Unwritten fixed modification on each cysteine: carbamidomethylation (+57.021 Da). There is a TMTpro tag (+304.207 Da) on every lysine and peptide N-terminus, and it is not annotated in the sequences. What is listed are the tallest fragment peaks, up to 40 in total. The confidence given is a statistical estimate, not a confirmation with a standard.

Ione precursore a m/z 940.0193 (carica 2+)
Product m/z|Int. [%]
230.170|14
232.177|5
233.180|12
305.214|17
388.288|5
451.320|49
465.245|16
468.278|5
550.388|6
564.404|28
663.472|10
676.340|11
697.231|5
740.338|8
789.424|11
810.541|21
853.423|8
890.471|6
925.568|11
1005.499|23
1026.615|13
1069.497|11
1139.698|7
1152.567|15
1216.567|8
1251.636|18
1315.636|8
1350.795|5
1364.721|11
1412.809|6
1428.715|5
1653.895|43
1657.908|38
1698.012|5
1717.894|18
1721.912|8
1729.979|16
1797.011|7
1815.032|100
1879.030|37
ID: CM(ox)QLTDFVLK 99%
Precursor mass error: +0.0 ppm
Protein: Large ribosomal subunit protein eL14 (RPL14, A0A9F2R547)
Protein positions: 54-63
Taxon: Python bivittatus
Precursor neutral mass: 1878.024 Da
Stretches of unproven order: M2-Q3
Ions assigned: 451.32 [y1]; 1879.03 [precursor]; 564.40 [y2]; 1005.50 [b6-CH4SO]; 810.54 [y4]; 1251.64 [b8-CH4SO]; 305.21 [intact tag]; 465.25 [b1]; 1152.57 [b7-CH4SO]; 1026.62 [y6]; 1069.50 [b6]; 925.57 [y5]; 676.34 [b3-CH4SO]; 789.42 [b4-CH4SO]; 1364.72 [b9-CH4SO]; 663.47 [y3]; 1315.64 [b8]; 1216.57 [b7]; 740.34 [b3]; 853.42 [b4]; 1139.70 [y7]; 890.47 [b5-CH4SO]; 1428.72 [b9]; 1350.80 [y9-CH4SO]

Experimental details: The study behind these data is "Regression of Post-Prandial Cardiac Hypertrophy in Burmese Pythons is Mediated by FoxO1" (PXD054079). Organism of origin: Python bivittatus. Sample details: material: heart ventricle tissue; mixed: pooled feeding timepoints (TMT multiplex). The proteins underwent trypsin digestion. Mass spectrometer: Q Exactive HF-X. Fragment peaks have been charge-reduced to 1+ wherever their charge could be determined.